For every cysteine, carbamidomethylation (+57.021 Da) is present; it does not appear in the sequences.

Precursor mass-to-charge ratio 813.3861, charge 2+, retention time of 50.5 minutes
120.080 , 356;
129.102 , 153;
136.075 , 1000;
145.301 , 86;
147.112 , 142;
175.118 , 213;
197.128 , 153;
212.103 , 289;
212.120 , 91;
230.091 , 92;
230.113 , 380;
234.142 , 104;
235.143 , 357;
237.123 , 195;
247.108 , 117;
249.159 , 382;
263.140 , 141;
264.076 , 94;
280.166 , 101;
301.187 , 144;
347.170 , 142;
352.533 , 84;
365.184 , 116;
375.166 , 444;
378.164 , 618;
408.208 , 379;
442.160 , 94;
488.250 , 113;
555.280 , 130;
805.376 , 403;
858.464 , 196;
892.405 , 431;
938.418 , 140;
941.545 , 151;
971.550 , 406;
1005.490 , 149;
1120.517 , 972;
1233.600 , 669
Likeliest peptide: GATYIDLSSYFSSSK
Posterior probability: 99%
Modifications: none; Formula: C73H108N16O26; Share of listed intensity explained: 60%; Bond coverage: 10 of 14; Protein: Microtubule-binding protein (TGGT1_249990, S7V0P7); Protein positions: 370-384; Organism: Toxoplasma gondii; Neutral mass: 1624.758 Da
Interpreted peaks:
* 136.08 = immonium Y
* 1120.52 = y10
* 1233.60 = y11
* 375.17 = b4-H2O
* 892.41 = y8
* 805.38 = y7
* 230.11 = b3
* 408.21 = y4
* 120.08 = immonium F
* 212.10 = b3-H2O
* 129.10 = y1-H2O
* 1005.49 = y9
* 147.11 = y1
* 555.28 = y5
* 488.25 = b5-H2O
* 234.14 = y2

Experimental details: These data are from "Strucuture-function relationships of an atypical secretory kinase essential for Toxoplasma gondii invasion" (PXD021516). Sample source (organism): Toxoplasma gondii GT1. The digestion used trypsin. The data come from Q Exactive Plus.